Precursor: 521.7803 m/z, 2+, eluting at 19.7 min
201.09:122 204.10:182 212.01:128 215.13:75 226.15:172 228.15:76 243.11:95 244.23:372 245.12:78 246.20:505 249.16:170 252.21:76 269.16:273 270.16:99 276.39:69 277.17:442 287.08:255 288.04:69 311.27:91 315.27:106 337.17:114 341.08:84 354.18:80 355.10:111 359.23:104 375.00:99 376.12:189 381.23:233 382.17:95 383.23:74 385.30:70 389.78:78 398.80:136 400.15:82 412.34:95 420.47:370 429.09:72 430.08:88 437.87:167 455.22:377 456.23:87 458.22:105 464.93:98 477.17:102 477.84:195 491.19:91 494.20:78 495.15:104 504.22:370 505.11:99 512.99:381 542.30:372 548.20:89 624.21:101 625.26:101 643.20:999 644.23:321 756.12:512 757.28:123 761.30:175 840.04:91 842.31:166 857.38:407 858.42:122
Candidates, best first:
  ANTLTSPNPK | 99%
Modifications: none | Calculated monoisotopic mass: 1041.5455 Da | Mass error: +0.5 ppm | Intensity explained: 45% | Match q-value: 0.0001 | Protein: Polyketide synthase PksJ (pksJ, P40806) | Location: 3611-3620 | Organism: Bacillus subtilis | Neutral mass: 1041.546 Da | Stretches of unproven order: A1-N2, P7-N8, P9-K10
Matched peaks: 244.23 = y2, 455.22 = y4, 542.30 = y5, 643.20 = y6, 756.12 = y7, 857.38 = y8, 429.09 = y8++, 287.08 = b3, 400.15 = b4, 226.15 = y2-H2O, 341.08 = y3-NH3, 625.26 = y6-H2O, 269.16 = b3-H2O, 512.99 = p-H2O++, 456.23 = y4 isotope, 644.23 = y6 isotope, 757.28 = y7 isotope, 858.42 = y8 isotope

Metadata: Taxonomy: Bacillus subtilis subsp. subtilis NCIB 3610 = ATCC 6051 = DSM 10. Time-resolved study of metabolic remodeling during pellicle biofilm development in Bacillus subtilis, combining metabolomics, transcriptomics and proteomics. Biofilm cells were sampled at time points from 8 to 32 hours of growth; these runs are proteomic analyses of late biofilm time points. The sample: strain: NCIB 3610; material: pellicle biofilm cells; time: 32 h. The protein sample was treated with trypsin for digestion. Ion dissociation was performed by HCD. Expect fragment mass errors of up to 0.5 m/z.